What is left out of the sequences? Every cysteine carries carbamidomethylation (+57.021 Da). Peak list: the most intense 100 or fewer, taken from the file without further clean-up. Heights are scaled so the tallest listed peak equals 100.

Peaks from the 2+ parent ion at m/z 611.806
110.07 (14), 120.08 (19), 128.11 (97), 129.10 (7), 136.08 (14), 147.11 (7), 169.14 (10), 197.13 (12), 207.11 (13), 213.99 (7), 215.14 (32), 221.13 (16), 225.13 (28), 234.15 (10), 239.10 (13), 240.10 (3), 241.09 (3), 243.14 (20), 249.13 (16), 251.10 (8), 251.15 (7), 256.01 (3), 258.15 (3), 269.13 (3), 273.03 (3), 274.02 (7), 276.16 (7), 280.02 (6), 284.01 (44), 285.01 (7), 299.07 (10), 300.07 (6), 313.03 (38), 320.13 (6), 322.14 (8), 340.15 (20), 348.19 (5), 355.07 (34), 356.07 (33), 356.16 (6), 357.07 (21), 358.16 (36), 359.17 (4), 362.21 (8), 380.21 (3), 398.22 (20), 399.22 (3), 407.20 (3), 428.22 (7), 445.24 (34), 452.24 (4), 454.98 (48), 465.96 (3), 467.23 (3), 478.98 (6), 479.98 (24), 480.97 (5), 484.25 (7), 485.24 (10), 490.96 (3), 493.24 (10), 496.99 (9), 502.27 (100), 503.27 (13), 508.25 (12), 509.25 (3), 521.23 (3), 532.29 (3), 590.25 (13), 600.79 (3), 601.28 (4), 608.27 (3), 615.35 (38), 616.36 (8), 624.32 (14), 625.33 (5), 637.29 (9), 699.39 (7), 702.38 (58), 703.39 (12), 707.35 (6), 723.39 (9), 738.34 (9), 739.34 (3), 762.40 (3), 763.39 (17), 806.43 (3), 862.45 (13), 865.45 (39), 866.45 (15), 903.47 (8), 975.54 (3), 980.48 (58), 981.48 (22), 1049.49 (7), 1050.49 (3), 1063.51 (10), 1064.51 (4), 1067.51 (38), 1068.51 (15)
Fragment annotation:
  128.11 a1+
  129.10 y1-H2O+
  136.08 immonium Y
  147.11 y1+
  215.14 a2+
  225.13 b2-H2O+
  234.15 y2+
  243.14 b2+
  251.10 int(YS)
  258.15 int(SIG)
  269.13 int(GPN)
  340.15 b3-H2O+
  348.19 y3+
  356.16 int(GPNS)
  358.16 b3+
  359.17 b3+ isotope
  428.22 y4-NH3+
  445.24 y4+
  484.25 y5-H2O+
  485.24 y5-NH3+
  493.24 a4+
  502.27 y5+
  503.27 y5+ isotope
  521.23 b4+
  590.25 b5-H2O+
  608.27 b5+
  615.35 y6+
  616.36 y6+ isotope
  702.38 y7+
  703.39 y7+ isotope
  865.45 y8+
  866.45 y8+ isotope
  980.48 y9+
  981.48 y9+ isotope
  1067.51 y10+
  1068.51 y10+ isotope
Best candidate: [Acetyl]-LSDYSIGPNSK
Assignment confidence: 99%
Other candidates: none
Chemical formula: C53H83N13O20 | Theoretical neutral mass: 1221.5877 Da | Backbone bonds with an ion: 10 of 10 | Observed mass: 1221.597 Da | Stretches of unproven order: none

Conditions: Organism of origin: Homo sapiens. The digesting enzyme was trypsin. Which fragmentation method? HCD.